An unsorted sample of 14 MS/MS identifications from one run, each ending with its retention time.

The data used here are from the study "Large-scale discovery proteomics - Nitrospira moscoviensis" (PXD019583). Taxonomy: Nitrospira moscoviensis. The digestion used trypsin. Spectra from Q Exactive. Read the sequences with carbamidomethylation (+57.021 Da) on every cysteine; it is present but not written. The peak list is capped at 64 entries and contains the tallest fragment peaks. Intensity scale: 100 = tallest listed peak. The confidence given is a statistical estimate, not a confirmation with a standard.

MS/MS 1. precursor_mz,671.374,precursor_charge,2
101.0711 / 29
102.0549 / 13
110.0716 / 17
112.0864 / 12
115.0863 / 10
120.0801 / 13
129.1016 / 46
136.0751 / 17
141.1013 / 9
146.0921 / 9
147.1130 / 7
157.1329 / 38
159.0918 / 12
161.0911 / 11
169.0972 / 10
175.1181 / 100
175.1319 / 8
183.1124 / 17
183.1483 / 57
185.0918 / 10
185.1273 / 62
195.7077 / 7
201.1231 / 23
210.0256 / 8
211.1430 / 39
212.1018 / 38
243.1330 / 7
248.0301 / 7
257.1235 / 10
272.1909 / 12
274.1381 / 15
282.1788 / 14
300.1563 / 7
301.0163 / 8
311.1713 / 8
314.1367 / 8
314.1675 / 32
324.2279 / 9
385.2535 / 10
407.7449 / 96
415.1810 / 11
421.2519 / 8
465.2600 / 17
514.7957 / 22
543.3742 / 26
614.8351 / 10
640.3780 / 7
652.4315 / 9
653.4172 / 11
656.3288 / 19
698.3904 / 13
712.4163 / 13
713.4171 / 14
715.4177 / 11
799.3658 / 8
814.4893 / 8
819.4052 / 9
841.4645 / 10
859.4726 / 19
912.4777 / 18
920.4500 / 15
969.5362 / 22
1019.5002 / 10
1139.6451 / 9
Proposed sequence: LAEVDVGDVLRR
Probability: 99%
Fragment matches:
102.0549 → imm(E)
112.0864 → imm(R-NH3)
157.1329 → a2
175.1181 → y1
185.1273 → b2
300.1563 → internal-AEV
314.1675 → b3
407.7449 → y7++
415.1810 → internal-AEVD
465.2600 → y8++
514.7957 → y9++
543.3742 → y4
614.8351 → y11++
640.3780 → y5-H2O
698.3904 → y6-NH3
715.4177 → y6
814.4893 → y7
912.4777 → y8-NH3
Eluted at 55.0 min

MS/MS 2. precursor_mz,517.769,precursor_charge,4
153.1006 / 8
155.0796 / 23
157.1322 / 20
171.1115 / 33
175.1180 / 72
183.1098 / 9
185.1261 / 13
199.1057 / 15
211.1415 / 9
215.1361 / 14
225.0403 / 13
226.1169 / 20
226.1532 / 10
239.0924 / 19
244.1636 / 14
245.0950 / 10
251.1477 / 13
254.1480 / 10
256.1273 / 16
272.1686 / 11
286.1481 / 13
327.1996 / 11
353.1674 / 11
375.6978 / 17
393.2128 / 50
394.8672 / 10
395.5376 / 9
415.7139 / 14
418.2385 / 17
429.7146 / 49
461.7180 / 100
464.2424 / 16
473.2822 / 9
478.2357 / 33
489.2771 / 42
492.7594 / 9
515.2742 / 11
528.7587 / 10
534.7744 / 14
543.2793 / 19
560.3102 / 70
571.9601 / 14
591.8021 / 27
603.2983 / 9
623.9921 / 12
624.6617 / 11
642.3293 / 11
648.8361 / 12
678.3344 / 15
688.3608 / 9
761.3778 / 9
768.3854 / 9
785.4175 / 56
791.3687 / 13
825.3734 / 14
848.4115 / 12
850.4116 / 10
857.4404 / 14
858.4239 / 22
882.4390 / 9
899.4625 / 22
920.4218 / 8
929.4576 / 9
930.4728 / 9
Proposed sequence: TPGVGEHQLHINPQAAKDR
Probability: 99%
Fragment matches:
155.0796 → internal-PG
171.1115 → a2
175.1180 → y1
199.1057 → b2
226.1169 → internal-PQ
251.1477 → internal-LH
254.1480 → internal-PGV
256.1273 → b3
393.2128 → y7++
418.2385 → y3
489.2771 → y4
528.7587 → b10++
543.2793 → y5-NH3
560.3102 → y5
571.9601 → y15+++
623.9921 → y17+++
642.3293 → b12++
688.3608 → y6
768.3854 → y7-NH3
785.4175 → y7
857.4404 → y15++
882.4390 → y8-NH3
899.4625 → y8
Eluted at 28.7 min

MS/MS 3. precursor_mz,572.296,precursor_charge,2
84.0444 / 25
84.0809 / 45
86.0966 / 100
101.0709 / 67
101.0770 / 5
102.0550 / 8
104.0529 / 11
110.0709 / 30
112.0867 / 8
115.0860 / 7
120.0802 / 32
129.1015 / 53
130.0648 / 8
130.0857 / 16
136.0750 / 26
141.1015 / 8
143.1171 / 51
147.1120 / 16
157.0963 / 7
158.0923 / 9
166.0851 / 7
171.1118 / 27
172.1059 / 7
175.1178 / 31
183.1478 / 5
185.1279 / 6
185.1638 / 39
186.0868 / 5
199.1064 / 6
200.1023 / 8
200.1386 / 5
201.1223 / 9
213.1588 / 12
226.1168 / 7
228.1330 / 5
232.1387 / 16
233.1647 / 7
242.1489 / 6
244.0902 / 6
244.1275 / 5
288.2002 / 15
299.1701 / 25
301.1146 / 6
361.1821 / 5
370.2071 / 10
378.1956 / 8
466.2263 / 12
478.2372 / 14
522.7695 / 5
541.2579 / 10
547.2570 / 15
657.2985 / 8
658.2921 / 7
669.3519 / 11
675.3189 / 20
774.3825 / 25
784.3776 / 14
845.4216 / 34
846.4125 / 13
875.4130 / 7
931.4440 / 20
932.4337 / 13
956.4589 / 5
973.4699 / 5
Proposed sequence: GLQAVQWEGR
Probability: 99%
Fragment matches:
84.0444 → imm(E-H2O)
86.0966 → imm(L/I)
101.0709 → imm(Q)
102.0550 → imm(E)
112.0867 → imm(R-NH3)
143.1171 → a2
158.0923 → y1-NH3
171.1118 → b2
175.1178 → y1
232.1387 → y2
299.1701 → b3
361.1821 → y3
370.2071 → b4
478.2372 → y8-H2O++
547.2570 → y4
657.2985 → y5-H2O
658.2921 → y5-NH3
675.3189 → y5
774.3825 → y6
845.4216 → y7
956.4589 → y8-NH3
973.4699 → y8
Eluted at 44.9 min

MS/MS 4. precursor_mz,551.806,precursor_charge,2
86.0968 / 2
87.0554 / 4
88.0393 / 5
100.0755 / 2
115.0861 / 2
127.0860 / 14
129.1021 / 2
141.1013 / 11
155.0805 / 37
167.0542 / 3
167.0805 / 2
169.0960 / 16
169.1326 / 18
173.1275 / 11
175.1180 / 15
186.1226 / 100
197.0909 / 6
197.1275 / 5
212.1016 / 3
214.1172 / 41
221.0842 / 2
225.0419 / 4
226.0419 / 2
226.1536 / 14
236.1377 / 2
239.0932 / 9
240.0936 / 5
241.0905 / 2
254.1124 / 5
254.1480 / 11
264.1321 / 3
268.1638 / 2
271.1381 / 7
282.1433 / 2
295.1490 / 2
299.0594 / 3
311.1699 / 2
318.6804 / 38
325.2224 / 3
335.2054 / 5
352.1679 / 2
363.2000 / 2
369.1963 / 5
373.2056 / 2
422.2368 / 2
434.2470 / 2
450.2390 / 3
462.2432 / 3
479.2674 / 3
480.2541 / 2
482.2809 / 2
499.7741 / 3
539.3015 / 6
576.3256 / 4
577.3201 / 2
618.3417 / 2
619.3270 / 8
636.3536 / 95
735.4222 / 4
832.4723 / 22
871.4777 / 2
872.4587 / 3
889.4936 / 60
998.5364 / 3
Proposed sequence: NVGPVPGIGHR
Probability: 99%
Fragment matches:
86.0968 → imm(L/I)
87.0554 → a1
127.0860 → internal-GP-CO
155.0805 → internal-GP
169.1326 → internal-PV-CO
175.1180 → y1
186.1226 → a2
197.0909 → b2-NH3
197.1275 → internal-PV
214.1172 → b2
254.1124 → b3-NH3
254.1480 → internal-VGP
268.1638 → internal-PGI
271.1381 → b3
295.1490 → y2-NH3
318.6804 → y6++
352.1679 → y3-NH3
369.1963 → y3
462.2432 → internal-PGIGH
482.2809 → y4
539.3015 → y5
619.3270 → y6-NH3
636.3536 → y6
735.4222 → y7
832.4723 → y8
889.4936 → y9
Eluted at 27.2 min

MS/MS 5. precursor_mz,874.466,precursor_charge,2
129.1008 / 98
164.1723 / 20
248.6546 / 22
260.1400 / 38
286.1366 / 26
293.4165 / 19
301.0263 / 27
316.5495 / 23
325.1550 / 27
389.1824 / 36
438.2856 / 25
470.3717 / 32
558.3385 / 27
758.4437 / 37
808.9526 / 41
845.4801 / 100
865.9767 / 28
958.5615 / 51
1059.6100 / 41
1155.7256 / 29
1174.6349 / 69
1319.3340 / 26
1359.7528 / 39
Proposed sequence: MKEGKDTISVTGNVLR
Probability: 99%
Fragment matches:
260.1400 → b2
389.1824 → b3
558.3385 → y5
758.4437 → y7
808.9526 → y15++
845.4801 → y8
958.5615 → y9
1059.6100 → y10
1174.6349 → y11
1359.7528 → y13
Eluted at 36.1 min

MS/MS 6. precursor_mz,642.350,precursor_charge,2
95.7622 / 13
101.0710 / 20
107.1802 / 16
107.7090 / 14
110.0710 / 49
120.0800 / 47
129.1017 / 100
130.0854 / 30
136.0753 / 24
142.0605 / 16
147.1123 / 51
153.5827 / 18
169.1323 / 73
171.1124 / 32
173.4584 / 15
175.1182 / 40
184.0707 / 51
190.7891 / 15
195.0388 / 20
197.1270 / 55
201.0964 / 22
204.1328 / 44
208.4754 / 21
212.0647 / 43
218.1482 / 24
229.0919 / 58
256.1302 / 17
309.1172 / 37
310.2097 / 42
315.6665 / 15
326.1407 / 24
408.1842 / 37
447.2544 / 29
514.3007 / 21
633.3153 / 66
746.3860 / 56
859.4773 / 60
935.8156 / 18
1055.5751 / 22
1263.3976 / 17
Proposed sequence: NNPVLIGESGVGK
Probability: 99%
Fragment matches:
129.1017 → y1-H2O
130.0854 → y1-NH3
147.1123 → y1
201.0964 → a2
204.1328 → y2
212.0647 → b2-NH3
229.0919 → b2
309.1172 → b3-NH3
310.2097 → internal-PVL
326.1407 → b3
408.1842 → b4-NH3
447.2544 → y5
633.3153 → y7
746.3860 → y8
859.4773 → y9
Eluted at 41.0 min

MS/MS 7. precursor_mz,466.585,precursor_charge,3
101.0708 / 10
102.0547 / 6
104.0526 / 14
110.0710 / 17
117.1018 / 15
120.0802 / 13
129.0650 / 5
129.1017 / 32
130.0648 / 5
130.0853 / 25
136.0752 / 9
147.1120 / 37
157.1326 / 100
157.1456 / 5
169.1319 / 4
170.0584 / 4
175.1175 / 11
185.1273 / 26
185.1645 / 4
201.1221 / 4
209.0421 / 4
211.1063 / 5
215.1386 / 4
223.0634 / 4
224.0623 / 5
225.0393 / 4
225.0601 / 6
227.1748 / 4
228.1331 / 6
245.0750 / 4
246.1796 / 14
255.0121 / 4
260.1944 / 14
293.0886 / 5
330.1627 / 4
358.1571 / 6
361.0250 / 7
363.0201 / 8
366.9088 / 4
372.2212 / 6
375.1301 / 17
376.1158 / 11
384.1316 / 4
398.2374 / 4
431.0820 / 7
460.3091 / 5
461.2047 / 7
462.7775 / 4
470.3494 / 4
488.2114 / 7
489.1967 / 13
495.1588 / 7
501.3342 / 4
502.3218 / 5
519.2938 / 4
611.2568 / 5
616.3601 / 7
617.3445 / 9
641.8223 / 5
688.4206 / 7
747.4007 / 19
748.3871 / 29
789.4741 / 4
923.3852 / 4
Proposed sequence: VQMDHVIDTIVK
Probability: 99%
Fragment matches:
101.0708 → imm(Q)
104.0526 → imm(M)
110.0710 → imm(H)
129.1017 → y1-H2O
130.0853 → y1-NH3
147.1120 → y1
211.1063 → b2-NH3
228.1331 → b2
246.1796 → y2
330.1627 → internal-IDT
375.1301 → internal-QMD
384.1316 → internal-MDH
460.3091 → y4
461.2047 → b8-NH3++
462.7775 → y8++
611.2568 → b5
688.4206 → y6
Eluted at 57.6 min

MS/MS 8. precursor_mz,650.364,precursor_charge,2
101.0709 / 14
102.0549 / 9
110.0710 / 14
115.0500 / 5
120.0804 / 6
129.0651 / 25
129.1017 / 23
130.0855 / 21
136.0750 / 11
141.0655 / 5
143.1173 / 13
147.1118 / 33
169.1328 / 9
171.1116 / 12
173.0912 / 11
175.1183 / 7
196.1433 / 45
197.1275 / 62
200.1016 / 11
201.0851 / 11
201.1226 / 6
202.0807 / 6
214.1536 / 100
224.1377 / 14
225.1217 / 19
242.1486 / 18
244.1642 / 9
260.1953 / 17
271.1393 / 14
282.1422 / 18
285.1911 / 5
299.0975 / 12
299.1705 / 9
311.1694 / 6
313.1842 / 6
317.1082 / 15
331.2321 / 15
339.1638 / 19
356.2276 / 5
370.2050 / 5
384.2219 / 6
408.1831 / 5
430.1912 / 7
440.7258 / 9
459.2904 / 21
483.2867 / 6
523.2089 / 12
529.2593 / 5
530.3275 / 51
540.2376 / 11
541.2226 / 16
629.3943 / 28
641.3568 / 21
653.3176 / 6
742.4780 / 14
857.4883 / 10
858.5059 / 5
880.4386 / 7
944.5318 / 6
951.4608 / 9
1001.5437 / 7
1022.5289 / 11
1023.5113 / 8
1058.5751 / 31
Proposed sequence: QIGGSDLVAGAAIK
Probability: 99%
Fragment matches:
101.0709 → a1
115.0500 → internal-GG
129.0651 → internal-AG
129.1017 → y1-H2O
130.0855 → y1-NH3
143.1173 → internal-IG-CO
147.1118 → y1
171.1116 → internal-IG
200.1016 → internal-AGA
202.0807 → internal-GGS
214.1536 → a2
224.1377 → b2-H2O
225.1217 → b2-NH3
242.1486 → b2
260.1953 → y2
271.1393 → internal-AGAA
282.1422 → b3-NH3
299.1705 → b3
313.1842 → internal-GAAI
317.1082 → internal-GGSD
331.2321 → y3
339.1638 → b4-NH3
459.2904 → y5
530.3275 → y6
540.2376 → b6-H2O
541.2226 → b6-NH3
629.3943 → y7
641.3568 → prec-H2O++
653.3176 → b7-H2O
742.4780 → y8
944.5318 → y10
1022.5289 → b12-H2O
1023.5113 → b12-NH3
1058.5751 → y12
Eluted at 49.3 min

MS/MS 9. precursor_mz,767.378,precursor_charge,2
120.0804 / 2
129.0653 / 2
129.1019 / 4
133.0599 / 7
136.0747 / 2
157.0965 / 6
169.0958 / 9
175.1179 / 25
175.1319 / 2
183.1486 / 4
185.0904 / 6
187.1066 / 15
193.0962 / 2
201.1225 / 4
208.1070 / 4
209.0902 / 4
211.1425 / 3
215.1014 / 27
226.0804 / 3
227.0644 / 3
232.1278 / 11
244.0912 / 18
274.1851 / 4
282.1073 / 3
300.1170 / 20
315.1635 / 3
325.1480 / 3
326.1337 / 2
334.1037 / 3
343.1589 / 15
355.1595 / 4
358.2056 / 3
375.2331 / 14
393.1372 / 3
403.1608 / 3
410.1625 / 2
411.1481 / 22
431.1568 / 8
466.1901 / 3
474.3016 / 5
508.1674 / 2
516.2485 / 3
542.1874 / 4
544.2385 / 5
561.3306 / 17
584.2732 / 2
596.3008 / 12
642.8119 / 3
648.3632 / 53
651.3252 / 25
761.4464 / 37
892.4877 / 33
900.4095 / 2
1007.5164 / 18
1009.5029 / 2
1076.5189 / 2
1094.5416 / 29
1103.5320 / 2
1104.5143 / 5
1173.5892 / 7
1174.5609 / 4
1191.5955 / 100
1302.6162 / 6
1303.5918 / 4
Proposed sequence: VDQPSDMLSSVTVR
Probability: 99%
Fragment matches:
157.0965 → internal-PS-CO
175.1179 → y1
185.0904 → internal-PS
187.1066 → a2
201.1225 → internal-LS
215.1014 → b2
244.0912 → internal-DQ
274.1851 → y2
282.1073 → internal-PSD-H2O
300.1170 → internal-PSD
315.1635 → a3
325.1480 → b3-H2O
326.1337 → b3-NH3
334.1037 → internal-SDM
343.1589 → b3
358.2056 → y3-NH3
375.2331 → y3
431.1568 → internal-PSDM
474.3016 → y4
544.2385 → internal-PSDML
561.3306 → y5
596.3008 → y11++
648.3632 → y6
651.3252 → y12-H2O++
761.4464 → y7
892.4877 → y8
1007.5164 → y9
1094.5416 → y10
1173.5892 → y11-H2O
1174.5609 → y11-NH3
1191.5955 → y11
1302.6162 → y12-NH3
Eluted at 64.4 min

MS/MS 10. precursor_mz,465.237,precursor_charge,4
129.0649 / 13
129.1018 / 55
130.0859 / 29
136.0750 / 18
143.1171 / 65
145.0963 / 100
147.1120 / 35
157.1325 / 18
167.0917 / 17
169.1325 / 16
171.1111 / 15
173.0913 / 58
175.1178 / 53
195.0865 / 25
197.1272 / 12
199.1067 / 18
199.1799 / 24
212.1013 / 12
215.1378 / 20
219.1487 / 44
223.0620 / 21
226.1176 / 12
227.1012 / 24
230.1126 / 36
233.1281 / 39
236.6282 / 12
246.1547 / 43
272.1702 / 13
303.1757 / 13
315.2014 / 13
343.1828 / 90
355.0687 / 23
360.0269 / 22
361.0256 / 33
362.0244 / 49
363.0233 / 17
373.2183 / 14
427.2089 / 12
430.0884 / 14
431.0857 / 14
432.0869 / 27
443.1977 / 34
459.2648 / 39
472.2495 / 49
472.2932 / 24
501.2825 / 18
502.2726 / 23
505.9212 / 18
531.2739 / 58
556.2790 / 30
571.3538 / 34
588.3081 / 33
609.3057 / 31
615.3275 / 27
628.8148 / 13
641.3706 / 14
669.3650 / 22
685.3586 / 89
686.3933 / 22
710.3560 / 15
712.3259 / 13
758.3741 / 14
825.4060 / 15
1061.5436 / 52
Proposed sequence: TAGIPYGHPNQLHPEAR
Probability: 99%
Fragment matches:
136.0750 → imm(Y)
145.0963 → a2
173.0913 → b2
175.1178 → y1
212.1013 → b3-H2O
230.1126 → b3
236.6282 → y4++
246.1547 → y2
472.2495 → y4
505.9212 → y13+++
531.2739 → y9++
609.3057 → y5
758.3741 → y13++
1061.5436 → y9
Eluted at 32.7 min

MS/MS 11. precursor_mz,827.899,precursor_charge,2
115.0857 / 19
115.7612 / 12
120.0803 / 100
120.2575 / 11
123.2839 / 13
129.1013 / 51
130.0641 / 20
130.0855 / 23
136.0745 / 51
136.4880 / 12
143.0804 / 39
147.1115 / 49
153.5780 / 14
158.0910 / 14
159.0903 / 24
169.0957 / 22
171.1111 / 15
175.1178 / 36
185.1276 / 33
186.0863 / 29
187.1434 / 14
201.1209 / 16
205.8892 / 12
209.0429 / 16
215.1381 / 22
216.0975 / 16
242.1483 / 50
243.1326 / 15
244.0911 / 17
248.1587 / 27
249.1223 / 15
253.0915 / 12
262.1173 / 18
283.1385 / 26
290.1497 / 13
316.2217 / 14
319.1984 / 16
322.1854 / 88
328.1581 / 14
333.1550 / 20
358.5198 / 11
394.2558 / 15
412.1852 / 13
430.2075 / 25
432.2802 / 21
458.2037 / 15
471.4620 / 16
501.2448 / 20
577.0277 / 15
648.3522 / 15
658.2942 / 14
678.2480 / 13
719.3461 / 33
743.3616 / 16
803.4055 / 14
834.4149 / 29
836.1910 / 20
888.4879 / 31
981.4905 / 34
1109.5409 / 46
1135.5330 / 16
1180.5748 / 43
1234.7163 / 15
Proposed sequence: AAANFAGAFGETDLATK
Probability: 99%
Fragment matches:
115.0857 → a2
120.0803 → imm(F)
129.1013 → y1-H2O
130.0855 → y1-NH3
143.0804 → b2
147.1115 → y1
248.1587 → y2
319.1984 → y3
328.1581 → b4
333.1550 → internal-ANF
432.2802 → y4
458.2037 → b5-NH3
648.3522 → y6
834.4149 → y8
981.4905 → y9
1109.5409 → y11
1180.5748 → y12
Eluted at 66.2 min

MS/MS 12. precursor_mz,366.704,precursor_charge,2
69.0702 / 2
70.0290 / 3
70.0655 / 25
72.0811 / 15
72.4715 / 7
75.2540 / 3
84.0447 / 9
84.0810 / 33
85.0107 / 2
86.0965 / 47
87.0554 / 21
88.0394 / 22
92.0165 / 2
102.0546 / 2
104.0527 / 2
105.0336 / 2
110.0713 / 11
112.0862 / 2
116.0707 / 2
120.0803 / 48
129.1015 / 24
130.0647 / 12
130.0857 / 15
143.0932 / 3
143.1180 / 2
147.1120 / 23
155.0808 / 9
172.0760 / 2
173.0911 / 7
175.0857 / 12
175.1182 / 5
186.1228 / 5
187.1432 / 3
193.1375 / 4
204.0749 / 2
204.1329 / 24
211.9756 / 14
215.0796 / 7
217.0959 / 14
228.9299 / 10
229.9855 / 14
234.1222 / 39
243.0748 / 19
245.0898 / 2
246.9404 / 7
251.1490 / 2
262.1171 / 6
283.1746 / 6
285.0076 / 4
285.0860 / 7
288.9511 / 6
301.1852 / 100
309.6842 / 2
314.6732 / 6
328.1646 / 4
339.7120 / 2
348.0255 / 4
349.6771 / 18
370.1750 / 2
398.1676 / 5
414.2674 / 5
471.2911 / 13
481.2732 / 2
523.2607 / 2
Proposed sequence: NFGLPGK
Probability: 99%
Fragment matches:
70.0655 → imm(P)
84.0810 → imm(K-NH3)
86.0965 → imm(L/I)
87.0554 → a1
120.0803 → imm(F)
129.1015 → y1-H2O
130.0857 → y1-NH3
147.1120 → y1
155.0808 → internal-PG
186.1228 → y2-H2O
204.1329 → y2
234.1222 → a2
245.0898 → b2-NH3
262.1171 → b2
283.1746 → y3-H2O
301.1852 → y3
309.6842 → y6++
414.2674 → y4
471.2911 → y5
Eluted at 31.9 min

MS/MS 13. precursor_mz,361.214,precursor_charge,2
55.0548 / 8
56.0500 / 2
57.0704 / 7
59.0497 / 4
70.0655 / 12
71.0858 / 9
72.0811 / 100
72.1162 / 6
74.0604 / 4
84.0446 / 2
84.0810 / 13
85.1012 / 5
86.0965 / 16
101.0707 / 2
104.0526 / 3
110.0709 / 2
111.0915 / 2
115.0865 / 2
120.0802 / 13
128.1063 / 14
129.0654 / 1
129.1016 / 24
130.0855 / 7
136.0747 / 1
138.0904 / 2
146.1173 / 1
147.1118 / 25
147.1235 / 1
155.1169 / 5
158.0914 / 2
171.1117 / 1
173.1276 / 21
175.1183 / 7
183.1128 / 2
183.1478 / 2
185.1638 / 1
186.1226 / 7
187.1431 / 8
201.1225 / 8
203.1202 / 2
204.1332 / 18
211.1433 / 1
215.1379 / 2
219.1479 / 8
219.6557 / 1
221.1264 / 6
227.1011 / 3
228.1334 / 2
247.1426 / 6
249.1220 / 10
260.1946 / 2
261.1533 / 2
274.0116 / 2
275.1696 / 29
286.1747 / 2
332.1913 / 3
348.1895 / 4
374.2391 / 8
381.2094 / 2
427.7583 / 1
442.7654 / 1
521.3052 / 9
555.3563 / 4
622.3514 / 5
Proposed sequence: VTFVAGK
Probability: 99%
Fragment matches:
72.0811 → imm(V)
74.0604 → imm(T)
84.0810 → imm(K-NH3)
101.0707 → internal-AG-CO
120.0802 → imm(F)
129.0654 → internal-AG
129.1016 → y1-H2O
130.0855 → y1-NH3
147.1118 → y1
171.1117 → internal-VA
173.1276 → a2
183.1128 → b2-H2O
186.1226 → y2-H2O
201.1225 → b2
204.1332 → y2
219.1479 → internal-FV-CO
221.1264 → internal-TF-CO
228.1334 → internal-VAG
247.1426 → internal-FV
249.1220 → internal-TF
261.1533 → y5++
275.1696 → y3
348.1895 → b3
374.2391 → y4
521.3052 → y5
622.3514 → y6
Eluted at 17.8 min

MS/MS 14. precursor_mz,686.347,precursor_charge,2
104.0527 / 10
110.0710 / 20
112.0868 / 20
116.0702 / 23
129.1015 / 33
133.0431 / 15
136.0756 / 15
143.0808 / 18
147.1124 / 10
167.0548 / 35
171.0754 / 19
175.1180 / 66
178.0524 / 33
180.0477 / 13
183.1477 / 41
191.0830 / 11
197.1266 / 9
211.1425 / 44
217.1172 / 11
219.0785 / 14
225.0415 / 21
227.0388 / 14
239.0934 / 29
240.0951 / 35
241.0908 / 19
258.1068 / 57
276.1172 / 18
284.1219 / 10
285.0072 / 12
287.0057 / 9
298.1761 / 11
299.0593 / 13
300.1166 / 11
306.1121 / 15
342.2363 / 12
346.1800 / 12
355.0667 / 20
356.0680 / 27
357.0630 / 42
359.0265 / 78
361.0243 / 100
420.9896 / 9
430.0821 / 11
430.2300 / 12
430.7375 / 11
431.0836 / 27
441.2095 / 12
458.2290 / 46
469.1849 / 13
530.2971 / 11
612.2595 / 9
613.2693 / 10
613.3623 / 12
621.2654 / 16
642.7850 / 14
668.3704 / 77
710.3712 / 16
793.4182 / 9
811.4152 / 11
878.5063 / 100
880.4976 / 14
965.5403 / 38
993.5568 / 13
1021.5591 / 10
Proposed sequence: STSMSPLPIPADR
Probability: 99%
Fragment matches:
104.0527 → imm(M)
112.0868 → imm(R-NH3)
171.0754 → b2-H2O
175.1180 → y1
258.1068 → b3-H2O
276.1172 → b3
284.1219 → internal-PAD
298.1761 → internal-SPL
306.1121 → internal-SMS
441.2095 → y4-NH3
458.2290 → y4
668.3704 → y6
878.5063 → y8
965.5403 → y9
Eluted at 53.2 min